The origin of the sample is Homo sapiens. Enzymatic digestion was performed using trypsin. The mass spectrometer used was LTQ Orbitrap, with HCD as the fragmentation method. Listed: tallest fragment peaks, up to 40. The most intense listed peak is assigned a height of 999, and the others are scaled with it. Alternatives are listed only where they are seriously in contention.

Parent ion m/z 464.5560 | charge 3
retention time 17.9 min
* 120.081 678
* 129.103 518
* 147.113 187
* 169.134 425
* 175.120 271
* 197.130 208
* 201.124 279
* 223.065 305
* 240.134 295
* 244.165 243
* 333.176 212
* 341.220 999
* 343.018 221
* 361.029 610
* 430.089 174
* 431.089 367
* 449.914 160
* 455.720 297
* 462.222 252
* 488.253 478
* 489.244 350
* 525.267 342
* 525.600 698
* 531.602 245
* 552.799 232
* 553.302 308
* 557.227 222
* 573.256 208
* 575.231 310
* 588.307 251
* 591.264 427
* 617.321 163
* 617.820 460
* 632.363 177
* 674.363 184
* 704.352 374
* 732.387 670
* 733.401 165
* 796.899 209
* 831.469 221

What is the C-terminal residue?
Lysine [K].

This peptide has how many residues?
A total of 12 residues.

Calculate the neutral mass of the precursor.
Multiplying (m/z − 1.00728) by 3 gives a neutral mass of 1390.646 Da.

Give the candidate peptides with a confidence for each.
{"EKSDDILEEGEK": "confident, 99%"}

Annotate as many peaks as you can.
y(1)-H2O	129.103
y(5)	591.264
y(6)	704.352
b(5)	575.231
b(2)-H2O	240.134
y(4)	462.222
b(5)-H2O	557.227
y(3)	333.176
y(5)-H2O	573.256
y(1)	147.113

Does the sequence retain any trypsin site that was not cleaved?
Total missed: 1 (after K2).